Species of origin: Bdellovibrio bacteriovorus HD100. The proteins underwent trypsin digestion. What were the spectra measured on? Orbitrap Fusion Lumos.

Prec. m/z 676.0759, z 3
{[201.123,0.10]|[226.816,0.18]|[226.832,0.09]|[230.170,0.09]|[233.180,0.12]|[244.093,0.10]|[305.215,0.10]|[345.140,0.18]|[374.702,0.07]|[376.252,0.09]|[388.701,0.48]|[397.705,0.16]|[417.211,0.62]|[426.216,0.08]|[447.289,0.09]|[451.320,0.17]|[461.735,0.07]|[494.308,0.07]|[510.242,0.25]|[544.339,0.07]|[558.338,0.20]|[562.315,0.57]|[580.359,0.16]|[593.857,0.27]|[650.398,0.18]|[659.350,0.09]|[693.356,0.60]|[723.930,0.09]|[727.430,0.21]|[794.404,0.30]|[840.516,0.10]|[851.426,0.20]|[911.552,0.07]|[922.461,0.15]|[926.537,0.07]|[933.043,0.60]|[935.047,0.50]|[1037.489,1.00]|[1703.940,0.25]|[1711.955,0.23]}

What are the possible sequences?
(tmtpro)-K(tmtpro)YSQALFEK(tmtpro)
Match confidence: high, 99%

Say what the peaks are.
| m/z | ion |
|---|---|
| 593.857 | b(5)²⁺ |
| 727.430 | y(3) |
| 558.338 | b(4)²⁺ |
| 650.398 | b(6)²⁺ |
| 451.320 | y(1) |
| 580.359 | y(2) |
| 305.215 | cleaved tag |
| 840.516 | y(4) |
| 723.930 | b(7)²⁺ |
| 911.552 | y(5) |
| 494.308 | b(3)²⁺ |

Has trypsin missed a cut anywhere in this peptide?
The count is 1, after K1.

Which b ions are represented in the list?
b3, b4, b5, b6 and b7.

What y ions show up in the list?
y1, y2, y3, y4 and y5.